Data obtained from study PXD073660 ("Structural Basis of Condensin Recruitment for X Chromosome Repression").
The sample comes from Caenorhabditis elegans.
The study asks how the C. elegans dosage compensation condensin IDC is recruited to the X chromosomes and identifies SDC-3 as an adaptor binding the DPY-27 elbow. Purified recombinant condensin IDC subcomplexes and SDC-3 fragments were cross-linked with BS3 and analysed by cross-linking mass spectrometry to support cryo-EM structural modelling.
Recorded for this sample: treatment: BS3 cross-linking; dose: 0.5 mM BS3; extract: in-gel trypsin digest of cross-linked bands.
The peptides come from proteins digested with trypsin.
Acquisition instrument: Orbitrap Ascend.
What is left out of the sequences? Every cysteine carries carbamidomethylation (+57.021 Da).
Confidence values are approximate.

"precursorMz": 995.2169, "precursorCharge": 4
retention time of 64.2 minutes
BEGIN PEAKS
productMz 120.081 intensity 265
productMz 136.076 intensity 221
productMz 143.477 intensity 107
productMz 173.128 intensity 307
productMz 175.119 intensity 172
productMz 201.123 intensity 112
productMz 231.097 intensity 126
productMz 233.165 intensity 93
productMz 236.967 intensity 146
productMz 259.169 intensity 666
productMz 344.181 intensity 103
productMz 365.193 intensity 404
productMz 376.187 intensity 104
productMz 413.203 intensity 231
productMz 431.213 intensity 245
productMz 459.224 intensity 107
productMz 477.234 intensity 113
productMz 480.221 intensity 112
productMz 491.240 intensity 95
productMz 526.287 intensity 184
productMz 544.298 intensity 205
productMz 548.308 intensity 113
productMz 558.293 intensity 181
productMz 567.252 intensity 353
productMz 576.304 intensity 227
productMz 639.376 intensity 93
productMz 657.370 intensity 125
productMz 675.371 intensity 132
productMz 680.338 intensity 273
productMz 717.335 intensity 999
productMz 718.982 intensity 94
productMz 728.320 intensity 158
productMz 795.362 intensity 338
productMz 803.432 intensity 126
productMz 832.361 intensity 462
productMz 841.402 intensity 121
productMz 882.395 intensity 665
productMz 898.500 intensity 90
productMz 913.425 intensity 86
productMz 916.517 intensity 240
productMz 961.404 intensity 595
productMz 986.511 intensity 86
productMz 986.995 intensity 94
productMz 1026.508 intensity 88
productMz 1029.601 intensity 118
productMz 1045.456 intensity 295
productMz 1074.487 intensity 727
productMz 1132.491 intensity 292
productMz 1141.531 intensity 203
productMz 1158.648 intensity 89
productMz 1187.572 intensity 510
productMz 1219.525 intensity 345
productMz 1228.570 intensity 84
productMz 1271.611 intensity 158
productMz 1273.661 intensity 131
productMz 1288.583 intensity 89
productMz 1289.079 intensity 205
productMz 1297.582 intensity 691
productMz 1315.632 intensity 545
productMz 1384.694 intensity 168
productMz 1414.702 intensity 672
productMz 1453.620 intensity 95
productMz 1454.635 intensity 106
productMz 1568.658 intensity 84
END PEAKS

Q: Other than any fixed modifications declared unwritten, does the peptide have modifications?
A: Yes, this peptide carries oxidation to kynurenine on W34.

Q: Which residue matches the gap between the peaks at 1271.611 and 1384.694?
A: The gap amounts to 113.083; the matching residue is leucine or isoleucine (L/I) at residue mass 113.084.

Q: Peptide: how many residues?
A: A total of 35 residues.

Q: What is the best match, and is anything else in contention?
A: SITEIIAEADNNIPSEQIDKDIDSFSSYSDISDW(+3.99)R (prob. 90%)

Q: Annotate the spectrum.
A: 175.12: y1, 365.19: y2, 480.22: y3, 567.25: y4, 680.34: y5, 795.36: y6, 882.40: y7, 1045.46: y8, 1132.49: y9, 1219.53: y10, 1453.62: y12, 1568.66: y13, 1297.58: y22++, 201.12: b2, 431.21: b4, 544.30: b5, 1271.61: b12, 1384.69: b13, 832.36: y14-H2O++, 1288.58: y22-H2O++, 413.20: b4-H2O, 526.29: b5-H2O, 639.38: b6-H2O, 173.13: a2, 231.10: int TE, 344.18: int ITE, 120.08: imm(F), 136.08: imm(Y), 1289.08: y22-H2O++ isotope, 1454.64: y12 isotope

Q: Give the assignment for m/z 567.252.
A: The peak at m/z 567.252 is y4: the last 4 residues (SDWR), charge 1+.